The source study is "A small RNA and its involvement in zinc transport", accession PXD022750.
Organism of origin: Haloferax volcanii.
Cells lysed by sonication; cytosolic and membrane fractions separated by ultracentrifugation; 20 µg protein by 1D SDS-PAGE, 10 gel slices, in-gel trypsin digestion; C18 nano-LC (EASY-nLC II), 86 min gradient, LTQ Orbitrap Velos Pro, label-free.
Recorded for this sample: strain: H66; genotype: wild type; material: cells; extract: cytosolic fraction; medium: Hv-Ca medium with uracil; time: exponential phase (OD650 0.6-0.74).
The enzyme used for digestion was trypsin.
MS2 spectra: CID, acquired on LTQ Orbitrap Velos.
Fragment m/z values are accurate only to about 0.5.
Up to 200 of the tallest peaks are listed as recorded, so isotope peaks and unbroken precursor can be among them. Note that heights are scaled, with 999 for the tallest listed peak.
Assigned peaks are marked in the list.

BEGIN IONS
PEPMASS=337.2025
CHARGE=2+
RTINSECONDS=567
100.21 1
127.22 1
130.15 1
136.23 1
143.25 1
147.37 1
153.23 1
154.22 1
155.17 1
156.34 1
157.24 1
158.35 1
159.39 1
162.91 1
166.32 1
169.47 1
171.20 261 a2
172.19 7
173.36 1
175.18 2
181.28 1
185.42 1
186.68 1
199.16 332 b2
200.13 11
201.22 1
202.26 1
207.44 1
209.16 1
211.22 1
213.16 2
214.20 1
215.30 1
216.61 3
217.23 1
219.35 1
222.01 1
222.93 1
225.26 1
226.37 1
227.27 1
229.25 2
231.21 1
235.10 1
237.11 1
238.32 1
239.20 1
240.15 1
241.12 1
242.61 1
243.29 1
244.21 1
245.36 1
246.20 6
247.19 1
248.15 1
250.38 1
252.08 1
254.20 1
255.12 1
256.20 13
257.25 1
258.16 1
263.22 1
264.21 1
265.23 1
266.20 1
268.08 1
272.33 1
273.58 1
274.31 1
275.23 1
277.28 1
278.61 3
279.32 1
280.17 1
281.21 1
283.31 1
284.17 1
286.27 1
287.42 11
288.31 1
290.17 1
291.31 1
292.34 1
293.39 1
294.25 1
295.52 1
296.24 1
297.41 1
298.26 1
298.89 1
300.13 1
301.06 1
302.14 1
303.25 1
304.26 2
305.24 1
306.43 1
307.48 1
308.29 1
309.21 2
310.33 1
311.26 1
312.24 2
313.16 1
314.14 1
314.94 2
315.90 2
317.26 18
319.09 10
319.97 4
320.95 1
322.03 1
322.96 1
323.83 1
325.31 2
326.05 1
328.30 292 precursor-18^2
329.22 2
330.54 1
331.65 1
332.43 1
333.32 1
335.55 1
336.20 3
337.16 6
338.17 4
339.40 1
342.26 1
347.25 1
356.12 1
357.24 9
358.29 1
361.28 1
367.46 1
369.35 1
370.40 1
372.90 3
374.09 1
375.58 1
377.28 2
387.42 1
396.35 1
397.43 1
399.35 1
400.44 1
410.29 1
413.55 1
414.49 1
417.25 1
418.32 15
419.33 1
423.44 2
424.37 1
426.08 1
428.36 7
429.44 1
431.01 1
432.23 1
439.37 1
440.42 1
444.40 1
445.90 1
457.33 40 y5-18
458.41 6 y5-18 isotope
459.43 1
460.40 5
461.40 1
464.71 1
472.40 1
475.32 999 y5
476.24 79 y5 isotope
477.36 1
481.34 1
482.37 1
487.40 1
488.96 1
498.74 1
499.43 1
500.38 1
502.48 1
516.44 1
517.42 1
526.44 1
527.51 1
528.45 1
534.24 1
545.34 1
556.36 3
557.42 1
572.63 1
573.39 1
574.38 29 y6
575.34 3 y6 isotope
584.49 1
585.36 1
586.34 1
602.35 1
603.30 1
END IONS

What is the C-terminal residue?
Arginine, written R.

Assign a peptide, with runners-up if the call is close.
#1 VVGTAAR (prob. 0.99)